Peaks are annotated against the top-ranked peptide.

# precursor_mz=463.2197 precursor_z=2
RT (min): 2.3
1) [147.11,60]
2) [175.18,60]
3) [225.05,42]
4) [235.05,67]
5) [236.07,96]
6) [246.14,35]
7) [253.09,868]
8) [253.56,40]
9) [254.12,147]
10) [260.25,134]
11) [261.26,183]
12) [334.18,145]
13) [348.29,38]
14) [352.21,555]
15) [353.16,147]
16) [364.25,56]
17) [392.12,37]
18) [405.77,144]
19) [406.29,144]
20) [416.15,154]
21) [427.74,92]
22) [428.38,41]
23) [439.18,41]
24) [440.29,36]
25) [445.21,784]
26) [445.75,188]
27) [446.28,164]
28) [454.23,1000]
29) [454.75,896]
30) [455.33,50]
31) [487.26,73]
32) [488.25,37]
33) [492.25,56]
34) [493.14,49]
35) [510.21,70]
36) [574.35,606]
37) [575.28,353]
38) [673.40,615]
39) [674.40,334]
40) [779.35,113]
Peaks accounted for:
147.11	y1 +K
416.15	y4 +PGD
487.26	y5 +A
574.35	y6 +S
673.40	y7 +V
405.77	y8++ +H
253.09	b2 +DH
352.21	b3 +V
439.18	b4 +S
510.21	b5 +A
779.35	b8 +PGD
235.05	b2-H2O
236.07	b2-NH3
334.18	b3-H2O
492.25	b5-H2O
225.05	a2
454.23	parent-H2O++
353.16	b3 iso1
674.40	y7 iso1
Peptide call: DHVSAPGDK
Estimated probability: 0.99
Modified residues: none
Molecular formula: C38H60N12O15
Monoisotopic mass: 924.4301 Da
Precursor mass error: -5.7 ppm
Explained intensity: 59%
Protein's organism: Prymnesium parvum
Observed mass: 924.425 Da
Order taken from the database: P6-D8

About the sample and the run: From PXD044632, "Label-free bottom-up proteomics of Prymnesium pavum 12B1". Sampled organism(s): Prymnesium parvum. The sample: strain: 12B1; material: lyophilized cell pellet; extract: tryptic peptides (urea/SDS lysate). The protease here was trypsin. How were the spectra acquired? On Orbitrap Fusion, using CID. Fragments were measured at unit resolution, so match them within 0.5 m/z.